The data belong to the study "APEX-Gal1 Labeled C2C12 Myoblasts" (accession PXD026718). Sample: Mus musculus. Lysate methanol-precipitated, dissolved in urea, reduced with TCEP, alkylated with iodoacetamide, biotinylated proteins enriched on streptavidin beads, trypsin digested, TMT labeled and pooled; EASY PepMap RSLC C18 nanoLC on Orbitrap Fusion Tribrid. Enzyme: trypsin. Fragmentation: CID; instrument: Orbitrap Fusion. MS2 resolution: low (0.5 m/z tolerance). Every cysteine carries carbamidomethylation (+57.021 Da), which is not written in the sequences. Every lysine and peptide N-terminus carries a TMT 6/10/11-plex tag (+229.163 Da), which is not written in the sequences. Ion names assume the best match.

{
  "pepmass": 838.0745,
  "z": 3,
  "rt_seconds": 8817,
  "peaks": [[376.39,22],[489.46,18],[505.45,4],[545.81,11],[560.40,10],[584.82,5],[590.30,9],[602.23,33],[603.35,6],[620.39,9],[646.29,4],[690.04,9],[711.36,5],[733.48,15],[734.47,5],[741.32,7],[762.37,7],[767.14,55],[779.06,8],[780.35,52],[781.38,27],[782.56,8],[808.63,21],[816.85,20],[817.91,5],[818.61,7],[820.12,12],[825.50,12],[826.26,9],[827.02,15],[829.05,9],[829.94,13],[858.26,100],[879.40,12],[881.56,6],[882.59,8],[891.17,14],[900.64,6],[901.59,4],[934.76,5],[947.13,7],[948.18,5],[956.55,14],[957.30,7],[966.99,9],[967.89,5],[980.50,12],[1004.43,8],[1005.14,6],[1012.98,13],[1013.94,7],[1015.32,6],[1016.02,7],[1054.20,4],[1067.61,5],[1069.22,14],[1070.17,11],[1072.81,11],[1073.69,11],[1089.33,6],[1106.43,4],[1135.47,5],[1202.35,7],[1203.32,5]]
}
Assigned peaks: 376.39 y1, 505.45 y2, 620.39 y3, 780.35 y4, 879.40 y5, 980.50 y6, 590.30 y8^2, 1089.33 b9, 602.23 b10^2, 767.14 b13^2, 947.13 b16^2, 1004.43 b17^2, 1069.22 b18^2, 762.37 y4-H2O, 808.63 b14-H2O^2, 858.26 b15-H2O^2, 781.38 y4 isotope
Best match: DAPEGGFDAIMQATVCDEK (99%)
Modified residues: only the fixed ones; Molecular formula: C101[13C]8H172N24[15N]2O37S2; Share of listed intensity explained: 50%; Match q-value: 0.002; Order not shown by the fragments: D1-A9, Q12-A13